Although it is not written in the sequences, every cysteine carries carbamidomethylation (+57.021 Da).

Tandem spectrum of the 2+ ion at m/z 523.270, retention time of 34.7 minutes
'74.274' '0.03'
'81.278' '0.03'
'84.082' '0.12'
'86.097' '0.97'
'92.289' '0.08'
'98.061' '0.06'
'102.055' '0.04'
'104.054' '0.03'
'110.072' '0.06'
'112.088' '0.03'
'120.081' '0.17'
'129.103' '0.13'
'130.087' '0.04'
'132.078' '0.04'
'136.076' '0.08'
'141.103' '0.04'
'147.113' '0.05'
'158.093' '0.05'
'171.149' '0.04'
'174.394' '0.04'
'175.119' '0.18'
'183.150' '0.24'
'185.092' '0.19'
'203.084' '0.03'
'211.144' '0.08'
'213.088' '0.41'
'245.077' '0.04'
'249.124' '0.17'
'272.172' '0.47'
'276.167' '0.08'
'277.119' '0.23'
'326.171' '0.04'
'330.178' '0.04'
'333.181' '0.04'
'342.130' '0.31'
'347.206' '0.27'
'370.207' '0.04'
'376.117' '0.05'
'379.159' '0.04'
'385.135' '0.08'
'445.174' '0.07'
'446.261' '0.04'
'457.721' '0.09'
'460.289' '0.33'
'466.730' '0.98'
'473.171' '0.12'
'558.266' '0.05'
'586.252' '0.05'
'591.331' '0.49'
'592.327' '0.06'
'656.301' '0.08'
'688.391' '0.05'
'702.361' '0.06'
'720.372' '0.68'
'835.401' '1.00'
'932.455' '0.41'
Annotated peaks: 86.10 -> Imm-L/I | 102.06 -> Imm-E | 104.05 -> Imm-M | 112.09 -> Imm-R-NH3 | 158.09 -> y1-NH3 | 175.12 -> y1 | 183.15 -> a2 | 185.09 -> PD-CO internal | 211.14 -> b2 | 213.09 -> PD internal | 245.08 -> DE internal | 276.17 -> y2 | 326.17 -> b3 | 330.18 -> y3-NH3 | 342.13 -> PDE internal | 347.21 -> y3 | 376.12 -> DEM internal | 457.72 -> y8-H2O²⁺ | 460.29 -> y4 | 466.73 -> y8²⁺ | 473.17 -> PDEM internal | 586.25 -> b5 | 591.33 -> y5 | 702.36 -> y6-H2O | 720.37 -> y6 | 835.40 -> y7 | 932.46 -> y8
Ranked matches:
* LPDEMLATR (confidence 99%)
Mods: none | Molecular formula: C44H76N12O15S | Calculated mass: 1044.5274 Da | Species: Gibberella zeae | Observed mass: 1044.525 Da | Residues the ladder does not order: none

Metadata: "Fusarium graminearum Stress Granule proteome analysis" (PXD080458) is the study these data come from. Origin (species): Fusarium graminearum. Experimental condition: extract: stress granule-enriched fraction. For digestion, trypsin was used. Acquisition instrument: Q Exactive.